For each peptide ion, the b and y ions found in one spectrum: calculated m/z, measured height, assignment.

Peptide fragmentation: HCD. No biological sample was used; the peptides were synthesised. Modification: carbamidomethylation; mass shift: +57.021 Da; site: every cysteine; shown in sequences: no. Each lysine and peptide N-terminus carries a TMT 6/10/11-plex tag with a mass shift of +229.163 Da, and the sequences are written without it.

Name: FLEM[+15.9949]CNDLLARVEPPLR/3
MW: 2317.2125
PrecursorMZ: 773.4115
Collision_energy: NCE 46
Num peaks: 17
175.119 69 y1
288.203 3 y2
377.239 48 b1
385.256 7 y3
433.764 1 y7^2
469.283 2 y8^2
482.309 100 y4
490.323 29 b2
525.825 1 y9^2
582.367 17 y10^2
611.351 6 y5
619.365 38 b3
639.880 1 y11^2
696.902 3 y12^2
710.420 8 y6
766.401 2 b4
804.907 1 b11^2

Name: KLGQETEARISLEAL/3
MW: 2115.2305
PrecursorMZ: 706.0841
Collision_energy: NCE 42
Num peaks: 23
132.102 61 y1
203.139 28 y2
294.218 91 b1^2
350.760 43 b2^2
379.270 31 b3^2
443.300 32 b4^2
507.821 74 b5^2
558.345 46 b6^2
587.428 68 b1
622.866 100 b7^2
658.385 48 b8^2
700.512 14 b2
736.435 14 b9^2
801.483 9 y7
836.493 9 b11^2
872.520 41 y8
893.035 9 b12^2
957.557 10 b13^2
1001.563 10 y9
1102.610 18 y10
1231.653 11 y11
1416.733 22 y13
1529.817 14 y14

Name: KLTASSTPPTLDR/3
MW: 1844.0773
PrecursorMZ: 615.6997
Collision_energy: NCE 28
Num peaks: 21
175.119 68 y1
294.218 11 b1^2
301.169 2 y5^2
349.695 30 y6^2
350.760 21 b2^2
400.219 3 y7^2
401.284 32 b3^2
436.802 26 b4^2
480.318 17 b5^2
523.834 31 b6^2
574.358 100 b7^2
698.383 44 y6
721.935 9 b10^2
799.431 8 y7
835.990 43 b12^2
886.463 6 y8
973.495 10 y9
1044.532 6 y10
1046.661 3 b6
1145.580 3 y11
1147.709 11 b7

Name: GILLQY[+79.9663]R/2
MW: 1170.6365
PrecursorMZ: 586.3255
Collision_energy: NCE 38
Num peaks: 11
175.119 57 y1
287.192 38 b1
400.276 59 b2
418.149 10 y2
513.360 100 b3
546.207 10 y3
626.444 67 b4
659.291 24 y4
754.502 47 b5
772.375 30 y5
885.459 12 y6

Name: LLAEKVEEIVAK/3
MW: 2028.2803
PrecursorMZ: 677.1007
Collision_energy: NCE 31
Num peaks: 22
343.254 29 b1
376.276 14 y1
447.313 30 y2
456.338 17 b2
507.342 26 b5^2
527.375 10 b3
546.381 35 y3
556.876 36 b6^2
621.397 63 b7^2
656.418 12 b4
659.465 28 y4
685.918 100 b8^2
687.442 38 y8^2
742.460 66 b9^2
751.963 18 y9^2
787.482 36 y10^2
788.508 29 y5
791.995 52 b10^2
827.513 30 b11^2
844.024 74 y11^2
917.551 19 y6
1016.619 8 y7

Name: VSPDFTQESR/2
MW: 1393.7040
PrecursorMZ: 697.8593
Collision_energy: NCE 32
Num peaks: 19
175.119 29 y1
262.151 80 y2
329.239 74 b1
391.194 5 y3
416.271 53 b2
490.228 2 y8^2
519.252 5 y4
533.744 2 y9^2
620.300 6 y5
628.350 97 b4
767.368 100 y6
775.419 28 b5
876.466 20 b6
882.395 7 y7
979.448 45 y8
1004.525 16 b7
1066.480 77 y9
1133.568 32 b8
1220.600 13 b9